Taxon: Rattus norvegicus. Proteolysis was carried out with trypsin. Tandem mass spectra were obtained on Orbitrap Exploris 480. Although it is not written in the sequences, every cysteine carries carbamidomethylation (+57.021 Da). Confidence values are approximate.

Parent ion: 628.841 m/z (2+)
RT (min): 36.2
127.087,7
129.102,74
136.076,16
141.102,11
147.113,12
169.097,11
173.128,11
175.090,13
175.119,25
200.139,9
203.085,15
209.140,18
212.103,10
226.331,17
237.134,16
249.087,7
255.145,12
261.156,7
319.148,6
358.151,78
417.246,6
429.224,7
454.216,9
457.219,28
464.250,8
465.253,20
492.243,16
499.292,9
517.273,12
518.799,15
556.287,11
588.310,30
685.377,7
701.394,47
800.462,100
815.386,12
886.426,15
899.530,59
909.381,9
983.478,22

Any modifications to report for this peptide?
No modification to report.

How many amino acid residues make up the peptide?
It has 12 residues.

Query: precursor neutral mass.
The neutral mass is 1255.667 Da, from (m/z − 1.00728) × 2.

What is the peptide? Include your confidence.
GYHVVLASASPR (prob. 99%)

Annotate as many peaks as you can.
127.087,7 none
129.102,74 none
136.076,16 imm. Y
141.102,11 none
147.113,12 none
169.097,11 none
173.128,11 none
175.090,13 none
175.119,25 y1
200.139,9 none
203.085,15 none
209.140,18 internal HV-28
212.103,10 none
226.331,17 none
237.134,16 internal HV
249.087,7 none
255.145,12 y2-17
261.156,7 none
319.148,6 none
358.151,78 b3
417.246,6 none
429.224,7 a4
454.216,9 none
457.219,28 b4
464.250,8 none
465.253,20 none
492.243,16 none
499.292,9 none
517.273,12 y5
518.799,15 y10^2
556.287,11 b5
588.310,30 y6
685.377,7 none
701.394,47 y7
800.462,100 y8
815.386,12 none
886.426,15 none
899.530,59 y9
909.381,9 none
983.478,22 none